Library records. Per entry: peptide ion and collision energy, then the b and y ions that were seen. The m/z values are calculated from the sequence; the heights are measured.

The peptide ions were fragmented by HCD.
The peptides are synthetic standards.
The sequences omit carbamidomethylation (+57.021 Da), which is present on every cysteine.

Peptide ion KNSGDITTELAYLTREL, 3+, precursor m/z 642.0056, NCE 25
132.102,160 (y(1))
261.145,70 (y(2))
316.192,30 (y(5)++)
358.682,20 (b(7)++)
387.199,30 (b(4))
397.724,190 (y(6)++)
417.246,310 (y(3))
433.243,50 (y(7)++)
473.727,270 (b(9)++)
489.785,60 (y(8)++)
502.226,60 (b(5))
518.293,800 (y(4))
530.269,430 (b(10)++)
554.306,10 (y(9)++)
565.788,480 (b(11)++)
604.830,20 (y(10)++)
615.310,110 (b(6))
631.377,680 (y(5))
647.320,160 (b(12)++)
703.862,70 (b(13)++)
716.357,120 (b(7))
754.386,70 (b(14)++)
794.441,1000 (y(6))
817.405,80 (b(8))
832.436,540 (b(15)++)
865.478,520 (y(7))
896.957,390 (b(16)++)
946.448,490 (b(9))
978.562,90 (y(8))
1059.532,150 (b(10))
1107.604,30 (y(9))
1130.569,250 (b(11))
1293.632,50 (b(12))

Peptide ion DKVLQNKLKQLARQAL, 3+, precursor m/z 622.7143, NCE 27
132.102,113 (y(1))
244.129,310 (b(2))
343.198,268 (b(3))
456.282,99 (b(4))
464.290,99 (y(8)++)
487.299,28 (y(4))
520.832,42 (y(9)++)
534.332,155 (b(9)++)
558.336,155 (y(5))
584.880,42 (y(10)++)
598.362,70 (b(10)++)
641.901,113 (y(11)++)
654.904,42 (b(11)++)
671.420,141 (y(6))
698.383,28 (b(6))
705.931,282 (y(12)++)
762.473,958 (y(13)++)
799.478,268 (y(7))
812.007,1000 (y(14)++)
826.478,42 (b(7))
832.502,28 (b(14)++)
927.573,99 (y(8))
939.562,56 (b(8))
1040.657,28 (y(9))

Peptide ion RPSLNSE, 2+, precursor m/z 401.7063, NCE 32
148.060,690 (y(1))
235.092,470 (y(2))
254.161,420 (b(2))
341.193,390 (b(3))
454.277,670 (b(4))
568.320,1000 (b(5))
655.352,440 (b(6))

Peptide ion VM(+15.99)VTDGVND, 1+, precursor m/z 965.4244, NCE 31
247.111,1000 (b(2))
248.088,180 (y(2))
346.180,380 (b(3))
447.227,150 (b(4))
562.254,130 (b(5))
619.276,290 (b(6))
620.252,70 (y(6))
718.344,120 (b(7))
719.321,70 (y(7))

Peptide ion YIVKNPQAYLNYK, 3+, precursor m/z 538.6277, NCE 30
147.113,70 (y(1))
277.155,390 (b(2))
309.684,30 (b(5)++)
310.176,80 (y(2))
350.687,10 (y(5)++)
376.223,50 (b(3))
424.219,130 (y(3))
498.761,280 (y(8)++)
537.303,180 (y(4))
618.361,60 (b(5))
619.830,260 (y(10)++)
669.364,140 (y(11)++)
700.366,240 (y(5))
725.906,10 (y(12)++)
771.404,320 (y(6))
899.462,60 (y(7))
914.509,20 (b(8))
996.515,1000 (y(8))
1238.653,20 (y(10))

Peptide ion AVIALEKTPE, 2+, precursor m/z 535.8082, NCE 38
148.060,20 (y(1))
171.113,690 (b(2))
245.113,1000 (y(2))
284.197,420 (b(3))
346.161,240 (y(3))
355.234,200 (b(4))
358.695,30 (y(6)++)
468.318,30 (b(5))
474.256,120 (y(4))
597.361,20 (b(6))
603.298,100 (y(5))
716.383,80 (y(6))
787.420,100 (y(7))
826.503,50 (b(8))
900.504,10 (y(8))

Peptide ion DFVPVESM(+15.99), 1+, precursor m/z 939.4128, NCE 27
166.053,70 (y(1))
253.085,930 (y(2))
263.103,50 (b(2))
362.171,1000 (b(3))
382.128,90 (y(3))
459.224,70 (b(4))
558.292,40 (b(5))
578.249,410 (y(5))
677.317,30 (y(6))
687.335,50 (b(6))
774.367,40 (b(7))

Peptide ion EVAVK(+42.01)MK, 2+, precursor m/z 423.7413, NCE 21
147.113,160 (y(1))
229.118,120 (b(2))
274.167,30 (y(4)++)
278.153,140 (y(2))
300.155,20 (b(3))
309.686,270 (y(5)++)
448.259,1000 (y(3))
547.327,330 (y(4))
618.364,850 (y(5))

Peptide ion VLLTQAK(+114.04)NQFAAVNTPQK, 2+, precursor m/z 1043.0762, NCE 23
213.160,180 (b(2))
372.224,870 (y(3))
473.272,270 (y(4))
587.315,610 (y(5))
626.387,260 (b(6))
686.383,510 (y(6))
757.420,530 (y(7))
828.457,600 (y(8))
829.934,240 (y(14)++)
868.525,490 (b(7))
880.458,1000 (y(15)++)
937.000,550 (y(16)++)
975.526,500 (y(9))
982.568,220 (b(8))
1103.584,360 (y(10))
1217.627,620 (y(11))
1399.769,390 (b(12))
1459.765,450 (y(12))
1498.838,420 (b(13))
1530.802,490 (y(13))
1713.928,390 (b(15))

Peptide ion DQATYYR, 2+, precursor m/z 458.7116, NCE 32
175.119,170 (y(1))
244.093,430 (b(2))
301.650,10 (y(4)++)
315.130,50 (b(3))
338.182,210 (y(2))
501.246,250 (y(3))
602.293,520 (y(4))
673.330,1000 (y(5))

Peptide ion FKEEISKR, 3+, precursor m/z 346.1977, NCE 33
175.119,550 (y(1))
195.627,60 (y(3)++)
252.169,60 (y(4)++)
276.171,90 (b(2))
303.214,180 (y(2))
316.690,20 (y(5)++)
381.211,30 (y(6)++)
390.246,1000 (y(3))
405.213,70 (b(3))
445.259,170 (y(7)++)
503.330,360 (y(4))
534.256,50 (b(4))
632.373,430 (y(5))
761.415,570 (y(6))

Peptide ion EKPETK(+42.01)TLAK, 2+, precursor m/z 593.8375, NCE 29
147.113,40 (y(1))
218.150,30 (y(2))
258.145,30 (b(2))
432.282,20 (y(4))
465.269,600 (y(8)++)
529.316,70 (y(9)++)
602.387,30 (y(5))
703.435,80 (y(6))
832.477,60 (y(7))
929.530,1000 (y(8))
1040.562,10 (b(9))